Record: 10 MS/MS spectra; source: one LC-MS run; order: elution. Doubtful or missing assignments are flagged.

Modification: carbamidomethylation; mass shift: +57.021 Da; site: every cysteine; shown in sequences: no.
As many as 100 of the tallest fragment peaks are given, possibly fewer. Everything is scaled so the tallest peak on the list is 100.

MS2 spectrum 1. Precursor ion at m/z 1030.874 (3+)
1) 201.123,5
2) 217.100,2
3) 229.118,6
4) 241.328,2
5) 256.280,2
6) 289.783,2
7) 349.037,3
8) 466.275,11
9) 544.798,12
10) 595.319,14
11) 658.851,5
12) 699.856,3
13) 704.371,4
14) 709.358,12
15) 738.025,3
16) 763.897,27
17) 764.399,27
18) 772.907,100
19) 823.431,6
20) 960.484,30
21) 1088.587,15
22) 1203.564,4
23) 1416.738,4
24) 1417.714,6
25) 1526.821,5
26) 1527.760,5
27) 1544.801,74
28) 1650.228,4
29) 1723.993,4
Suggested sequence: none found

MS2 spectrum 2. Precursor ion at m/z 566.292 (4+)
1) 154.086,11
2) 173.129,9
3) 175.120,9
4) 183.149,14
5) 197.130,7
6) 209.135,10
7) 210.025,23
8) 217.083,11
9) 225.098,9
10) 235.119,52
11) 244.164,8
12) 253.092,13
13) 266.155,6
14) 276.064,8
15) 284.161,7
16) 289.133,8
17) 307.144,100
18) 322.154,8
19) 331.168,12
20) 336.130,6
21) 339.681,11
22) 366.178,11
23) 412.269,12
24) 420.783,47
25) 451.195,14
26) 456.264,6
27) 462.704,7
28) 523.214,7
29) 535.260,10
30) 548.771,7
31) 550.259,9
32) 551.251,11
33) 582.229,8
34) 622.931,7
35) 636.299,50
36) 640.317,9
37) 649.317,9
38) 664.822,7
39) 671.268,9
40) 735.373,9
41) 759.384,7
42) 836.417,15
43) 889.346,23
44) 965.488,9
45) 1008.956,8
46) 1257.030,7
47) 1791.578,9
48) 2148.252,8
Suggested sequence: KVPHSEVYNNKQTVTIDCK with an M+2 precursor, probability 85%
Calculated mass: 2259.1318 Da | Cleavages seen: 6 of 18 | Order not shown by the fragments: K1-E6, V7-Q12, I16-D17, C18-K19
Identified fragments: 266.155: b(5)-H2O^2, 289.133: y(2)-H2O, 307.144: y(2), 331.168: b(6)-NH3^2, 339.681: b(6)^2, 451.195: internal PHSE, 535.260: y(4), 550.259: internal PHSEV, 636.299: y(5), 640.317: b(11)-NH3^2, 735.373: y(6), 836.417: y(7)

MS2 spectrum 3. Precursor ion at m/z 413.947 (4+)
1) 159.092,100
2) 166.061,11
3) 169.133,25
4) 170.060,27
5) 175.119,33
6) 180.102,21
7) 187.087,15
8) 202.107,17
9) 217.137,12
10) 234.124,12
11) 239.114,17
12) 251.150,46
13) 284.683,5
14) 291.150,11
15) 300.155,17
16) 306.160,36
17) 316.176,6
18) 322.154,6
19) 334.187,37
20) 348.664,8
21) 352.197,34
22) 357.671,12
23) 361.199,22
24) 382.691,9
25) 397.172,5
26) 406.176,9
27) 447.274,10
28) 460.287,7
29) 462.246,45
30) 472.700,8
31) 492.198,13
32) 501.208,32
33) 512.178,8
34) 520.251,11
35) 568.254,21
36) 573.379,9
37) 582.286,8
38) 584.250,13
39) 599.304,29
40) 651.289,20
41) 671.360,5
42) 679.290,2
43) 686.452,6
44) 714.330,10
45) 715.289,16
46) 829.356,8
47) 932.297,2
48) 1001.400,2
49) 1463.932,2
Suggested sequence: IHTIWGDDDHTWR with an M+1 precursor, probability 99%
Calculated mass: 1650.7539 Da | Cleavages seen: 10 of 12 | Order not shown by the fragments: I1-H2, I4-W5
Identified fragments: 159.092: Imm-W, 175.119: y(1), 239.114: internal HT, 251.150: b(2), 291.150: y(4)-H2O^2, 300.155: y(4)^2, 334.187: b(3)-H2O, 348.664: y(5)-H2O^2, 352.197: b(3), 357.671: y(5)^2, 361.199: y(2), 406.176: y(6)-H2O^2, 447.274: b(4)-H2O, 462.246: y(3), 472.700: y(7)^2, 492.198: y(8)-H2O^2, 501.208: y(8)^2, 599.304: y(4), 714.330: y(5), 829.356: y(6), 1001.400: y(8)

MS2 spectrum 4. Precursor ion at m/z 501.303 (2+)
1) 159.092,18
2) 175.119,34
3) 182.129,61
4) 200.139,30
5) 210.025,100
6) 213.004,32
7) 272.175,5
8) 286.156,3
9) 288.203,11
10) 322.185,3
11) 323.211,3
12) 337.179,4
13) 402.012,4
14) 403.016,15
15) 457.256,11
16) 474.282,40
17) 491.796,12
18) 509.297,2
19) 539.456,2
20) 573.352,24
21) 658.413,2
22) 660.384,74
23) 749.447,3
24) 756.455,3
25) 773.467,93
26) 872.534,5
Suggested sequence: QVLSVWLR with an M+1 precursor, probability 99%
Calculated mass: 999.5866 Da | Cleavages seen: 7 of 7 | Order not shown by the fragments: none
Identified fragments: 159.092: Imm-W, 175.119: y(1), 200.139: a(2), 286.156: internal VW, 288.203: y(2), 322.185: y(5)-NH3^2, 323.211: b(3)-H2O, 457.256: y(3)-NH3, 474.282: y(3), 491.796: precursor-H2O^2, 573.352: y(4), 660.384: y(5), 773.467: y(6), 872.534: y(7)

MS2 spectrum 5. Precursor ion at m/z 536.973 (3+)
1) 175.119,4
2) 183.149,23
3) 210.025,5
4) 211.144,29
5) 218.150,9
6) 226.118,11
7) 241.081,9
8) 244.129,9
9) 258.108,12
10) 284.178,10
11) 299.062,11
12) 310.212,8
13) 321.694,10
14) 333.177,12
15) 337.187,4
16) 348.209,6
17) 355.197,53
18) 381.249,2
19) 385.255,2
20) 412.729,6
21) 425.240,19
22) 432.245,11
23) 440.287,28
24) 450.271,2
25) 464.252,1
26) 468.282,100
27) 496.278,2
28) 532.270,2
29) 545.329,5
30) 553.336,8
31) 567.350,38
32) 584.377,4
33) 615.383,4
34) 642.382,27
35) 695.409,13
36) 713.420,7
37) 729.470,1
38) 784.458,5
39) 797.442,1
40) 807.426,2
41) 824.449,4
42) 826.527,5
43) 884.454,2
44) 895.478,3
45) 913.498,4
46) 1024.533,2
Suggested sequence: unknown

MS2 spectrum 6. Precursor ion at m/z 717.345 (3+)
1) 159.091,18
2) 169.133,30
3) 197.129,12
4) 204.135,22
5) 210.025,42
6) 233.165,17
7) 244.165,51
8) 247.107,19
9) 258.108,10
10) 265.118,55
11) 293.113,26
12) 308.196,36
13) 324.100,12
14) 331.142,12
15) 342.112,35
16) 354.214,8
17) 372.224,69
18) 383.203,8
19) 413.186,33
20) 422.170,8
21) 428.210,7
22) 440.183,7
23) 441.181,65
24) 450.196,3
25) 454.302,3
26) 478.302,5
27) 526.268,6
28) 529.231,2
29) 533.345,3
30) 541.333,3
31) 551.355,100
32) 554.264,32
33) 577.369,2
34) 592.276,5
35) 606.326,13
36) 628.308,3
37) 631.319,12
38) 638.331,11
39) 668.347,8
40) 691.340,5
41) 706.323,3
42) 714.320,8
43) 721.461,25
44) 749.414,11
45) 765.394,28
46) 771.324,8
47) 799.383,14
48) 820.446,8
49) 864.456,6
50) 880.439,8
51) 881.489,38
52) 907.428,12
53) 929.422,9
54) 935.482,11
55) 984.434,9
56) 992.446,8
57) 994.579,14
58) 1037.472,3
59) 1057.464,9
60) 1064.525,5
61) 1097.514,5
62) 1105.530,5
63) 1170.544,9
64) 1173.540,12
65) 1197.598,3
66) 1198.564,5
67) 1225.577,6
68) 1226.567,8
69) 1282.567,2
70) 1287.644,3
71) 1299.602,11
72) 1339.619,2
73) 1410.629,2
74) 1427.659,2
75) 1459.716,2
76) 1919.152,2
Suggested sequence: EYFIGIQEIQWDYAPAGK + a sodium ion in place of a proton (+21.982 Da) (site open), probability 90%
Identified fragments: 159.091: Imm-W, 204.135: y(2), 265.118: a(2), 293.113: b(2), 354.214: y(4)-H2O, 372.224: y(4), 422.170: b(3)-H2O, 440.183: b(3), 529.231: y(9)^2, 592.276: b(5)-H2O, 606.326: y(6), 799.383: y(14)^2, 929.422: y(8), 1057.464: y(9), 1170.544: y(10), 1282.567: y(11)-NH3, 1299.602: y(11), 1410.629: y(12)-NH3, 1427.659: y(12)

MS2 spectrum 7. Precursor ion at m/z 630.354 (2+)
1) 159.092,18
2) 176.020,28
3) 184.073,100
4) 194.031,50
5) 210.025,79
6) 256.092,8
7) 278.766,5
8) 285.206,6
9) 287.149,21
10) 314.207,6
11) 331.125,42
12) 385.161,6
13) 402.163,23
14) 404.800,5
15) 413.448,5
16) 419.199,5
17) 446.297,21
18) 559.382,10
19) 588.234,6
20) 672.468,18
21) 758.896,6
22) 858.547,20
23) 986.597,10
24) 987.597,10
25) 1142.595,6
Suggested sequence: [+43.0058]-TEGAWILSLVK, probability 90%
Calculated mass: 1258.6921 Da | Cleavages seen: 6 of 10 | Order not shown by the fragments: T1-E2, S8-K11
Identified fragments: 159.092: Imm-W, 256.092: b(2)-H2O, 314.207: internal ILS, 331.125: b(3), 402.163: b(4), 446.297: y(4), 559.382: y(5), 672.468: y(6), 858.547: y(7), 986.597: y(9), 987.597: y(9) M+1

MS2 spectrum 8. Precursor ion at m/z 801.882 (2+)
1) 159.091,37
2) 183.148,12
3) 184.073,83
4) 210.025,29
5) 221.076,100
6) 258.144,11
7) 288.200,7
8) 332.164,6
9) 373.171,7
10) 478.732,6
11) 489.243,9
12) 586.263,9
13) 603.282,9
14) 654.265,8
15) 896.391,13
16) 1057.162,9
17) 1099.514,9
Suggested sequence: IGGFNNYFWIGLSD, probability 90%
Calculated mass: 1601.7514 Da | Cleavages seen: 4 of 13 | Order not shown by the fragments: I1-N5, Y7-W9, I10-L12, S13-D14
Identified fragments: 159.091: Imm-W, 221.076: y(2), 258.144: internal GLS, 373.171: y(4)-H2O, 489.243: b(5), 586.263: b(6)-NH3, 603.282: b(6), 896.391: b(8)-NH3, 1099.514: b(9)

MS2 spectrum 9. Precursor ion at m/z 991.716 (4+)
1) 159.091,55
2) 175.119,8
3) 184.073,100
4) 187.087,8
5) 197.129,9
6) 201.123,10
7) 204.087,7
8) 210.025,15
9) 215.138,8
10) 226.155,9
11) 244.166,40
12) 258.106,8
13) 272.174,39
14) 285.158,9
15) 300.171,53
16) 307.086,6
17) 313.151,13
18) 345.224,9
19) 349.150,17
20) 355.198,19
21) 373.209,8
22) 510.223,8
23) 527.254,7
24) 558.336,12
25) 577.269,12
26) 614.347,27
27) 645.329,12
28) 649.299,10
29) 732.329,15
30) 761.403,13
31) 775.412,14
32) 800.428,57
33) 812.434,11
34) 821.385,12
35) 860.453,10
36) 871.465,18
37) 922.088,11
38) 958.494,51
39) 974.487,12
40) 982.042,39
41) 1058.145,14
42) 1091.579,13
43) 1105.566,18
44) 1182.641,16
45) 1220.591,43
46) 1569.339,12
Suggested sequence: IWLGGYALTDPSQASNFLWTDGSNM[+15.9949]DFSAWIQEPK with an M+2 precursor, probability 65%; IWLGGYALTDPSQASNFLW[+15.9949]TDGSNMDFSAWIQEPK with an M+2 precursor, probability 10%; IWLGGYALTDPSQASN[+0.9840]FLWTDGSNM[+15.9949]DFSAWIQEPK with an M+1 precursor, probability 5%
Identified fragments for the leading candidate: 159.091: Imm-W, 197.129: internal LT-H2O, 215.138: internal LT, 226.155: y(2)-H2O, 244.166: y(2), 258.106: internal QE, 272.174: a(2), 300.171: b(2), 313.151: internal PSQ, 349.150: internal SNF, 355.198: y(3)-H2O, 373.209: y(3), 614.347: y(5), 732.329: y(12)-H2O^2, 761.403: b(7), 800.428: y(6), 871.465: y(7), 958.494: y(8), 1105.566: y(9), 1220.591: y(10)

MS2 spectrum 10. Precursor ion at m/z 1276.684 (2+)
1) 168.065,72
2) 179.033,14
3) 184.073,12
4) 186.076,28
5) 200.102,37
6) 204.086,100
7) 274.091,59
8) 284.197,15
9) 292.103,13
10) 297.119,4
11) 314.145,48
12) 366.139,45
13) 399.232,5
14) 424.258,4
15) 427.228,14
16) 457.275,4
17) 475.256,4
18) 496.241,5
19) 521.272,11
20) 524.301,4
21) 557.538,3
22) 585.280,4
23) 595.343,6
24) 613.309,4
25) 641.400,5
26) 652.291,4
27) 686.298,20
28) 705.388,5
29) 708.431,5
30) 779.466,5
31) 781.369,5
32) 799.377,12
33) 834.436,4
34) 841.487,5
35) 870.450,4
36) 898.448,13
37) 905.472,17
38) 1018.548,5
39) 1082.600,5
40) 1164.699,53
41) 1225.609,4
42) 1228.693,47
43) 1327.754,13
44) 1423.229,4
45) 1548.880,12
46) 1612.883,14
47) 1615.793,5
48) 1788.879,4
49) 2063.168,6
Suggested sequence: AQNLPDSTLGDLVPLIAEALAM[+15.9949]GVK, probability 90%
Calculated mass: 2551.3567 Da | Cleavages seen: 11 of 24 | Order not shown by the fragments: A1-Q2, P5-L9, G10-L12, P14-L15, A19-L20, A21-K25
Identified fragments: 200.102: b(2), 297.119: b(3)-NH3, 314.145: b(3), 399.232: a(4), 427.228: b(4), 457.275: y(5)-CH4SO, 521.272: y(5), 595.343: internal PLIAEA, 705.388: y(7), 834.436: y(8), 905.472: y(9), 1018.548: y(10), 1164.699: y(12)-CH4SO, 1225.609: b(12), 1228.693: y(12), 1327.754: y(13), 1612.883: y(16)

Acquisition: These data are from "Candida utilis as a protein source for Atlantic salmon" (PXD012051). Sample source (organism): Salmo salar. Plasma diluted to 40 µg protein, in-solution trypsin digestion, ZipTip C18 cleanup; nanoLC on 50 cm Acclaim PepMap C18 coupled to Q Exactive, DDA top-10 HCD, label-free MS1 quantification with MaxQuant. The proteins had been digested by trypsin. For these measurements the instrument was Q Exactive.